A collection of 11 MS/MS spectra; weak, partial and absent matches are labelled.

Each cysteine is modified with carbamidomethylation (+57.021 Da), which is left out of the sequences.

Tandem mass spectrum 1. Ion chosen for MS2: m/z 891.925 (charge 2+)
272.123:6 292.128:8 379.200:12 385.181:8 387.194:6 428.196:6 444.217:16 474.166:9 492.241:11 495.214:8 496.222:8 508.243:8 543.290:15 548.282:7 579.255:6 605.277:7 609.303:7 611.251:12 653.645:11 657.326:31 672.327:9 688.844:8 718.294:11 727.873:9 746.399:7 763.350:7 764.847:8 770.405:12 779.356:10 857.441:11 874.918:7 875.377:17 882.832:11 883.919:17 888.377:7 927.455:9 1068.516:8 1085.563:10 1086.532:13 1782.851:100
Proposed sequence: TTGFYQNNSLNVGPDR
Estimated probability: 90%
Not ruled out: none
PTMs: none
Molecular formula: C76H115N23O27
Calculated mass: 1781.8333 Da
Order taken from the database: T1-N8, P14-R16
Interpreted peaks: 387.194 -> y3; 444.217 -> y4; 543.290 -> y5; 657.326 -> y6; 770.405 -> y7; 857.441 -> y8; 1068.516 -> y10-NH3

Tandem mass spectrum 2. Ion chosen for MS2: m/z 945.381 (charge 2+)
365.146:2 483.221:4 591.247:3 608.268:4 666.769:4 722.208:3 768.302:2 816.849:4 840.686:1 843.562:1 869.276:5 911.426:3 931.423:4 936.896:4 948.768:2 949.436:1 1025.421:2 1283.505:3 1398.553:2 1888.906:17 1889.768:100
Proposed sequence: YSNKDCPDNAEEYER
Estimated probability: 90%
Not ruled out: none
PTMs: only the fixed ones
Molecular formula: C77H112N22O32S
Calculated mass: 1888.7534 Da
Order taken from the database: Y1-N3, K4-D5, D8-R15
Interpreted peaks: 365.146 -> b3; 591.247 -> b5-NH3; 608.268 -> b5; 768.302 -> b6; 1025.421 -> y8; 1889.768 -> prec

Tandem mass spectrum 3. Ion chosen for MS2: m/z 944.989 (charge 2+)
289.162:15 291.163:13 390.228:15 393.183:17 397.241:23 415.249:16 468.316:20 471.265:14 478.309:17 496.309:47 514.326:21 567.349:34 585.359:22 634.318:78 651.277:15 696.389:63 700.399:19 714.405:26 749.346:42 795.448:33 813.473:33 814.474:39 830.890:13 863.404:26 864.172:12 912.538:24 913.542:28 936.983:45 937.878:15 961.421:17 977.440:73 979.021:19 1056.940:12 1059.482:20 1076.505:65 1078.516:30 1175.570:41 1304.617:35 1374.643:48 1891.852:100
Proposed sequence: LITSVAEVVNNDPM[+15.9949]VGSK
Estimated probability: 99%
Not ruled out: none
PTMs: oxidation on M14
Molecular formula: C80H137N21O29S
Calculated mass: 1887.9612 Da
Order taken from the database: L1-S4, P13-M14, G16-K18
Interpreted peaks: 291.163 -> y3; 390.228 -> y4; 397.241 -> b4-H2O; 415.249 -> b4; 496.309 -> b5-H2O; 514.326 -> b5; 567.349 -> b6-H2O; 585.359 -> b6; 634.318 -> y6; 696.389 -> b7-H2O; 714.405 -> b7; 749.346 -> y7; 795.448 -> b8-H2O; 813.473 -> b8; 863.404 -> y8; 912.538 -> b9; 977.440 -> y9; 1059.482 -> y10-NH3; 1076.505 -> y10; 1175.570 -> y11; 1304.617 -> y12

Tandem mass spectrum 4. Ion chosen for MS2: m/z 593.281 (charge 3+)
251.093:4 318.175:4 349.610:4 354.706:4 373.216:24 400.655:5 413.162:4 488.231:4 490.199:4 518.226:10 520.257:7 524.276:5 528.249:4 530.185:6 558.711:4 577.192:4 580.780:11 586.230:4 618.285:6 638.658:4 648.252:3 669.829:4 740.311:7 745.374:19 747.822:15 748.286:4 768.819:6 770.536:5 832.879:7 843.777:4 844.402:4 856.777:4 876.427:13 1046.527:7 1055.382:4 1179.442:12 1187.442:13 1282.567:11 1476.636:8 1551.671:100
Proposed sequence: ILGPDYNEMKEDPTR
Estimated probability: 99%
Not ruled out: none
PTMs: none
Molecular formula: C76H120N20O27S
Calculated mass: 1776.8352 Da
Order taken from the database: P4-D5, Y6-E8, K10-D12, P13-R15
Interpreted peaks: 373.216 -> y3; 518.226 -> internal EMKE; 745.374 -> y6; 747.822 -> y12++; 832.879 -> y14++; 876.427 -> y7; 1282.567 -> y10; 1476.636 -> y12-H2O; 1551.671 -> y13

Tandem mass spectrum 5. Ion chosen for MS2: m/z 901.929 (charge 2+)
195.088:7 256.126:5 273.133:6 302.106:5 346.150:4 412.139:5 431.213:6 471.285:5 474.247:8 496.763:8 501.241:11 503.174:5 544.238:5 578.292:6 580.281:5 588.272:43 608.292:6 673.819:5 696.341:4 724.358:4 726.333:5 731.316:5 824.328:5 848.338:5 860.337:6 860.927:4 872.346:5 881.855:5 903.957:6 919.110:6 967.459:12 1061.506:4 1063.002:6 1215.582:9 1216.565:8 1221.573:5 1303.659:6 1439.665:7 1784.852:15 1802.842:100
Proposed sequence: VTYHSPGYVYGQFER
Estimated probability: 90%
Not ruled out: none
PTMs: none
Molecular formula: C84H115N21O24
Calculated mass: 1801.8424 Da
Order taken from the database: V1-Y3, P6-G7, Y8-R15
Interpreted peaks: 501.241 -> b4; 588.272 -> b5; 608.292 -> y10++; 1061.506 -> y8; 1215.582 -> y10; 1439.665 -> y12; 1802.842 -> prec

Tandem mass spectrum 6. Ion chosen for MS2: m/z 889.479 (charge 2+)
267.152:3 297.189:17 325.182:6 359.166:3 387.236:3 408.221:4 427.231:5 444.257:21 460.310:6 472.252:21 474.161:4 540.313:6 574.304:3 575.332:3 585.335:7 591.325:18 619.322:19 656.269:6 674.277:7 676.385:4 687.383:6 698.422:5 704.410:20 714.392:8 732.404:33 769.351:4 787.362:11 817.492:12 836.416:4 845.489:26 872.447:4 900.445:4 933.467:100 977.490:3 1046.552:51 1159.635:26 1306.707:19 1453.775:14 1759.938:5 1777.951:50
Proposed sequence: GPGLFFILPCTDSLIK
Estimated probability: 99%
Not ruled out: none
PTMs: only the fixed ones
Molecular formula: C84H132N18O22S
Calculated mass: 1776.9484 Da
Order taken from the database: G1-L4, S13-K16
Interpreted peaks: 297.189 -> a4; 325.182 -> b4; 444.257 -> a5; 460.310 -> y4; 472.252 -> b5; 474.161 -> internal PCTD; 575.332 -> y5; 591.325 -> a6; 619.322 -> b6; 674.277 -> internal PCTDSL; 676.385 -> y6; 704.410 -> a7; 714.392 -> b7-H2O; 732.404 -> b7; 817.492 -> a8; 836.416 -> y7; 845.489 -> b8; 933.467 -> y8; 1046.552 -> y9; 1159.635 -> y10; 1306.707 -> y11; 1453.775 -> y12; 1777.951 -> prec

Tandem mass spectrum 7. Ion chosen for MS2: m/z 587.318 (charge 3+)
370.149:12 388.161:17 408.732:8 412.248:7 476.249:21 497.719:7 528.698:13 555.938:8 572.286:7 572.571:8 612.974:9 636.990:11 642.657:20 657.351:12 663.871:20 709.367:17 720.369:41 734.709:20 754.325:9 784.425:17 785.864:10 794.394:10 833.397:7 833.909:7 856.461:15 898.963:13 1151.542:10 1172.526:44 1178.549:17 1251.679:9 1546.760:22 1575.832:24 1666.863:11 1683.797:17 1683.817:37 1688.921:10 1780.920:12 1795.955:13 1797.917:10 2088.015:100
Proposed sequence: AISYHLVQKPFPMTK
Estimated probability: 90%
Not ruled out: none
PTMs: none
Molecular formula: C83H130N20O20S
Calculated mass: 1758.9491 Da
Order taken from the database: S3-H5, L6-V7, Q8-K9, P10-F11, P12-K15
Interpreted peaks: 476.249 -> y4; 572.286 -> b5; 720.369 -> y6; 784.425 -> b7; 1575.832 -> y13; 1688.921 -> y14

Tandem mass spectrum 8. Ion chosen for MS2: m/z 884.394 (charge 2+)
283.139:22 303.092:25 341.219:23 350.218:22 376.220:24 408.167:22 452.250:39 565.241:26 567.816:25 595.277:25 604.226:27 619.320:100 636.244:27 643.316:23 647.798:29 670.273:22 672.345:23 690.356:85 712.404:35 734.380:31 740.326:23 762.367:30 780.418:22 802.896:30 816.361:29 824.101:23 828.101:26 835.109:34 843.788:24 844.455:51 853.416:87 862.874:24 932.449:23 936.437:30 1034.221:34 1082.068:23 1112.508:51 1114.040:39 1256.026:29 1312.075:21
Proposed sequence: YFSEECVYAPEAFR
Estimated probability: 90%
Not ruled out: none
PTMs: only the fixed ones
Molecular formula: C81H110N18O25S
Calculated mass: 1766.7610 Da
Order taken from the database: Y1-E5, C6-V7, P10-R14
Interpreted peaks: 283.139 -> a2; 619.320 -> y5; 672.345 -> y6-H2O; 690.356 -> y6; 853.416 -> y7; 1112.508 -> y9

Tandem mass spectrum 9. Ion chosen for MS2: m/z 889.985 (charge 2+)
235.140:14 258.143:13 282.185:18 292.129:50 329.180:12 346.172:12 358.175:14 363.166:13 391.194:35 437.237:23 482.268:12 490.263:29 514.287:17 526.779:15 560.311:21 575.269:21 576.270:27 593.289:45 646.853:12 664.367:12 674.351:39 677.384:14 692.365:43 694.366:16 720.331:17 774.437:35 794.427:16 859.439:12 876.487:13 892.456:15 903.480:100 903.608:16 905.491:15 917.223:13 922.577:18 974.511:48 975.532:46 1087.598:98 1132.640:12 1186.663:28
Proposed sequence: TTVYQVLAETLGNLEK
Estimated probability: 90%
Not ruled out: none
PTMs: none
Molecular formula: C79H131N19O27
Calculated mass: 1777.9462 Da
Order taken from the database: T1-Q5, T10-L11, G12-K16
Interpreted peaks: 258.143 -> y2-H2O; 292.129 -> internal YQ; 490.263 -> internal VYQV; 560.311 -> y5; 576.270 -> b5-NH3; 593.289 -> b5; 664.367 -> a6; 674.351 -> b6-H2O; 692.365 -> b6; 774.437 -> y7; 859.439 -> b8-NH3; 876.487 -> b8; 903.480 -> y8; 974.511 -> y9; 1087.598 -> y10; 1186.663 -> y11

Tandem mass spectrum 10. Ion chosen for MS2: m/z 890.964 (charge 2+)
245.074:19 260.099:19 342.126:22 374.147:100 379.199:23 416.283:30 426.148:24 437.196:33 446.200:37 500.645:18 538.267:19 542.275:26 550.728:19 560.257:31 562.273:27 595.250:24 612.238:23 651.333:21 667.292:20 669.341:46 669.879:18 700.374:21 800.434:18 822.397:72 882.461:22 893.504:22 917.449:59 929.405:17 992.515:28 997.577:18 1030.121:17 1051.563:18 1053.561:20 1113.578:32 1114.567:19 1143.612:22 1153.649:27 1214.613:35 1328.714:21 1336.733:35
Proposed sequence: CVNAPLEGYYVVAVVK
Estimated probability: 90%
Not ruled out: none
PTMs: only the fixed ones
Molecular formula: C82H129N19O23S
Calculated mass: 1779.9229 Da
Order taken from the database: C1-N3, P5-E7, G8-V12, A13-K16
Interpreted peaks: 374.147 -> b3; 416.283 -> y4; 882.461 -> prec-NH3++; 997.577 -> y9; 1336.733 -> y12

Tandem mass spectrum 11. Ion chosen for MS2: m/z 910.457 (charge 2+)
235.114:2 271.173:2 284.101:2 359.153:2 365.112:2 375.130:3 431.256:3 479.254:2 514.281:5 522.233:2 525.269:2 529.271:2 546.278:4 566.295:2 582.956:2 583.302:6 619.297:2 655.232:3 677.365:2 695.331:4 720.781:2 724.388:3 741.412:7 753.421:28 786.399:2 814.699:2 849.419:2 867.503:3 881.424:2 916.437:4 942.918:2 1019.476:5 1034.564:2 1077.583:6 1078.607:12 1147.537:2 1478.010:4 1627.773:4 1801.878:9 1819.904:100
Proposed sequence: HRPDFEVFVFDVGQK
Estimated probability: 60%
Not ruled out: none
Interpreted peaks: 431.256 -> y4; 529.271 -> y5-NH3; 546.278 -> y5; 695.331 -> b11++; 881.424 -> b7; 1819.904 -> prec

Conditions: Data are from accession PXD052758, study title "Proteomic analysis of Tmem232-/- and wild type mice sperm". Organism(s): Mus musculus. Protease: trypsin. Spectrometer: timsTOF Pro. Note that fragments of known charge are reported as if singly charged.